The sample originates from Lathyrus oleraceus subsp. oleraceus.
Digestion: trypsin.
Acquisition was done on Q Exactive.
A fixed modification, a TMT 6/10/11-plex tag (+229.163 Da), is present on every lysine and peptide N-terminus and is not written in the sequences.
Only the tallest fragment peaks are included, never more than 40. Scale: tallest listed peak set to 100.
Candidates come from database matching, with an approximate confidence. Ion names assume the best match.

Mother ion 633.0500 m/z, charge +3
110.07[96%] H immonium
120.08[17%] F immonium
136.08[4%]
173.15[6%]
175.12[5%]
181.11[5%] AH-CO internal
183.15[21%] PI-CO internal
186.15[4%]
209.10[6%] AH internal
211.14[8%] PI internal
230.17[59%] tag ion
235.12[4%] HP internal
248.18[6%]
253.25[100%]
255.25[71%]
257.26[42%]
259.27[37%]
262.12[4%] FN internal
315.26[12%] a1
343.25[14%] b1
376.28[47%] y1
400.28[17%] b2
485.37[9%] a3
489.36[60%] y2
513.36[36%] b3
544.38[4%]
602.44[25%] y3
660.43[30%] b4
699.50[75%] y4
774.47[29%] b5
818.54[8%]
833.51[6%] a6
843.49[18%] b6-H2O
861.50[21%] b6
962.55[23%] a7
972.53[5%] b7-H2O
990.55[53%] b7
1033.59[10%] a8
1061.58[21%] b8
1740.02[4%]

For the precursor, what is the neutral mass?
Using (m/z − 1.00728) × 3, the mass is 1896.128 Da.

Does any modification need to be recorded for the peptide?
No.

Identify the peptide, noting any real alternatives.
1. IGLFNSEAHPILK 0.99

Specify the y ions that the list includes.
y1, y2, y3 and y4.